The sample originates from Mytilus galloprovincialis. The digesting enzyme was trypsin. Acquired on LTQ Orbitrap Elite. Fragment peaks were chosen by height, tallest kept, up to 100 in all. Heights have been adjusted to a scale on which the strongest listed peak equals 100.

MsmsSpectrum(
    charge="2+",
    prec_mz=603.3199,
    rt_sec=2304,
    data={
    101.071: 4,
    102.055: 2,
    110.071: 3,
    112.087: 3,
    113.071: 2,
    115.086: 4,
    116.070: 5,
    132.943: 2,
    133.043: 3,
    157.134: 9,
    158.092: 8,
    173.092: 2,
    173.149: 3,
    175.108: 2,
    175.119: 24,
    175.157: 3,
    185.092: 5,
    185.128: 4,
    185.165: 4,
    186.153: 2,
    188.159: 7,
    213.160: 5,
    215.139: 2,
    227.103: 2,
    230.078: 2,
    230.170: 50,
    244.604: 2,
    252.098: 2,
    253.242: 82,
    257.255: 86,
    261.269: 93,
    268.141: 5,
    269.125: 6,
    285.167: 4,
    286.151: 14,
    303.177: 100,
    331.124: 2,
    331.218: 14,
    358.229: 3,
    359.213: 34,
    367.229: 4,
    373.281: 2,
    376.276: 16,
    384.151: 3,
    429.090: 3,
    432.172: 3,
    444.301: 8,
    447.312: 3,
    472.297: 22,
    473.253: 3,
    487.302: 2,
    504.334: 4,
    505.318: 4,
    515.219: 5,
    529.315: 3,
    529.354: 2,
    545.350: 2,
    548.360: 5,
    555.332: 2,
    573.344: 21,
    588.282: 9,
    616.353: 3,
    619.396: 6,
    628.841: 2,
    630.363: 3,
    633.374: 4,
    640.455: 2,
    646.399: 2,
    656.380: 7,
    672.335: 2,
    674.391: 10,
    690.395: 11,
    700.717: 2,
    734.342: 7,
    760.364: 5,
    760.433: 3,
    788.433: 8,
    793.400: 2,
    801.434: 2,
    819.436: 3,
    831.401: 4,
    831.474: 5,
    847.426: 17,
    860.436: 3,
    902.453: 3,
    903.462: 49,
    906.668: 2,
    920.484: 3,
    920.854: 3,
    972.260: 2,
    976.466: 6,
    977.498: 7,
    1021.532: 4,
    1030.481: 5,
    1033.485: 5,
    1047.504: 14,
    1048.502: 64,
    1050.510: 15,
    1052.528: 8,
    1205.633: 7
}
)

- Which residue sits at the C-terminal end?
  R, arginine.

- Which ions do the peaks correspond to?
  101.071: imm. Q; 102.055: imm. E; 112.087: imm. R-NH3; 158.092: y1-NH3; 175.119: y1; 230.170: tag ion; 285.167: y2-H2O; 286.151: y2-NH3; 303.177: y2; 331.124: internal-TND; 331.218: a1; 359.213: b1; 432.172: internal-TTND; 444.301: a2; 472.297: b2; 515.219: y4-NH3; 545.350: a3; 555.332: b3-H2O; 573.344: b3; 646.399: a4; 656.380: b4-H2O; 674.391: b4; 734.342: y6; 788.433: b5; 847.426: y7; 903.462: b6; 1205.633: p

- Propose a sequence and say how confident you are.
  (tmt)-EITTNDQR, 99%

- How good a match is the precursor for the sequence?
  The m/z should be 603.3198 in theory, so the error is +0.1 ppm.

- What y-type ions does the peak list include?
  y1, y2, y6 and y7.

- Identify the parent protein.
  Neuronal cell adhesion molecule (MGAL_10B040741, A0A8B6CBW5), residues 547 to 554; it is shared, with other genes numbering 1.

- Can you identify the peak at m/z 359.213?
  The identity of the m/z 359.213 peak is b1: the first residue (E), charge 1+.